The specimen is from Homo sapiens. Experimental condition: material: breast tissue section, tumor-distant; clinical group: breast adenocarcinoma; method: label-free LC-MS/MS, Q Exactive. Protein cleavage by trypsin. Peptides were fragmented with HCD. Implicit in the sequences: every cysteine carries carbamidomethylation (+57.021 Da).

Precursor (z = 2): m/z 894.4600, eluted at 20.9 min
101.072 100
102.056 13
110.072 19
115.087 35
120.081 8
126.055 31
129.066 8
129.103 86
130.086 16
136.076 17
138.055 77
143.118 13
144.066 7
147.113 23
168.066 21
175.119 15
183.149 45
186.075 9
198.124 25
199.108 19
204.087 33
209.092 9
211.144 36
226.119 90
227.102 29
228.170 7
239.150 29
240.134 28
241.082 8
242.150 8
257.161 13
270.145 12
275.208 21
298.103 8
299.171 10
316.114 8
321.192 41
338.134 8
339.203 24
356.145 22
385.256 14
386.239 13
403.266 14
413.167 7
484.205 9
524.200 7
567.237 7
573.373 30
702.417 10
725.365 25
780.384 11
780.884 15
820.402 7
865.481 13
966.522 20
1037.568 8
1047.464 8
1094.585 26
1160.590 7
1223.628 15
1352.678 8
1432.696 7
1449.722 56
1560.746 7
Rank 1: LPQPEEGATYEGIQKK
Estimated confidence: 0.80
Other possibilities: IPQPEEGATYEGIQKK (0.20)
I/L variants: identical fragment masses.
Neutral mass: 1786.905 Da
Peaks accounted for, assuming the first: imm. Q 101.072; imm. E 102.056; y1-H2O 129.103; y1-NH3 130.086; imm. Y 136.076; y1 147.113; a2 183.149; b2 211.144; y2 275.208; int(EEG-H2O) 298.103; int(GIQ) 299.171; int(EEG) 316.114; b3-H2O 321.192; int(PEE-H2O) 338.134; b3 339.203; int(PEE) 356.145; y3-H2O 385.256; y3-NH3 386.239; y3 403.266; int(PEEG) 413.167; int(QPEE) 484.205; y5 573.373; y6 702.417; y13(2+) 725.365; y14-H2O(2+) 780.384; y14-NH3(2+) 780.884; y7 865.481; y8 966.522; y9 1037.568; y10 1094.585; y11 1223.628; y12 1352.678; y13-NH3 1432.696; y13 1449.722; y14-NH3 1560.746